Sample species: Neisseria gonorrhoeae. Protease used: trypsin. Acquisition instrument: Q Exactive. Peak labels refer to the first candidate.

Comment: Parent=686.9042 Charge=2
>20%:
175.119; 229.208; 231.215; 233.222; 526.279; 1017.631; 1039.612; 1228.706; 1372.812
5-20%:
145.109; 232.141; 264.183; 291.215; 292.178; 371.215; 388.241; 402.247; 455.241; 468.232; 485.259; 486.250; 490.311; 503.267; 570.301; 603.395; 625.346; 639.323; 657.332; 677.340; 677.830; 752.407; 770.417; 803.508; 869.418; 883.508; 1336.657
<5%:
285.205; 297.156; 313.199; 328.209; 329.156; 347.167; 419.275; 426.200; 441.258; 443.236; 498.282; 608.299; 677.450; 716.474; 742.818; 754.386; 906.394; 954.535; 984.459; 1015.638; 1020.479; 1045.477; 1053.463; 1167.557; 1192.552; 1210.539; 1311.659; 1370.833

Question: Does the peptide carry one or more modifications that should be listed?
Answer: Yes, namely an iTRAQ 4-plex tag on the N-terminus and an iTRAQ 4-plex tag on K10.

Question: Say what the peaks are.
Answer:
whole tag: 145.109
a2: 285.205
y1: 291.215
b2: 313.199
y2-NH3: 402.247
y2: 419.275
b3: 441.258
y3: 490.311
b4: 570.301
y4: 603.395
b5-H2O: 639.323
b5: 657.332
y5: 716.474
b6-H2O: 752.407
b6: 770.417
y6: 803.508
b7: 883.508
b8: 954.535
prec: 1372.812

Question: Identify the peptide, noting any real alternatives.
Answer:
* (itraq4)-PAQESLIAQK(itraq4): 0.99

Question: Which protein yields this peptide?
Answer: Chromosome partition protein Smc (smc, A0A7H9WPD7), residues 645 to 654 (not unique: other genes encoding it, 1).

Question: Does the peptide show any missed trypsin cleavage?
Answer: No site was missed.

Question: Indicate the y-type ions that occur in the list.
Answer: y1, y2, y3, y4, y5 and y6.

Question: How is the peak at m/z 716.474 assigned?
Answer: The peak at m/z 716.474 is the ion y5, which here means the last 5 residues (LIAQK), charge 1+.